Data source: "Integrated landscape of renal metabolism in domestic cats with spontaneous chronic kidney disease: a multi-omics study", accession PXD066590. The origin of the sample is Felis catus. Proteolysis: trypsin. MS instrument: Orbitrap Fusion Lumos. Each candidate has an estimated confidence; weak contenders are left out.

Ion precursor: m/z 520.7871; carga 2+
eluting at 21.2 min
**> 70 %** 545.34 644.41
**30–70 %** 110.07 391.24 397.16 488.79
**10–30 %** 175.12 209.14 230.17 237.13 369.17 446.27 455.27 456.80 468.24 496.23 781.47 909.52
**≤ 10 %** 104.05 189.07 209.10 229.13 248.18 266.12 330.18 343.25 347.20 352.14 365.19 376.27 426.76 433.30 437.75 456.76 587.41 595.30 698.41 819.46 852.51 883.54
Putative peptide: MGAHVVVTAR
Reliability: 99%
Modifications: none; Formula: C44H77N15O12S; Theoretical neutral mass: 1039.5597 Da; Precursor error: -0.0 ppm; Matched intensity: 81%
Explained peaks: 104.05 is M immonium | 110.07 is H immonium | 175.12 is y1 | 189.07 is b2 | 209.10 is int. AH | 209.14 is int. HV-CO | 229.13 is y2-NH3 | 237.13 is int. HV | 266.12 is int. GAH | 330.18 is y3-NH3 | 347.20 is y3 | 365.19 is int. GAHV | 369.17 is a4 | 391.24 is y7²⁺ | 397.16 is b4 | 426.76 is y8²⁺ | 446.27 is y4 | 455.27 is y9²⁺ | 468.24 is a5 | 496.23 is b5 | 545.34 is y5 | 595.30 is b6 | 644.41 is y6 | 781.47 is y7 | 852.51 is y8 | 909.52 is y9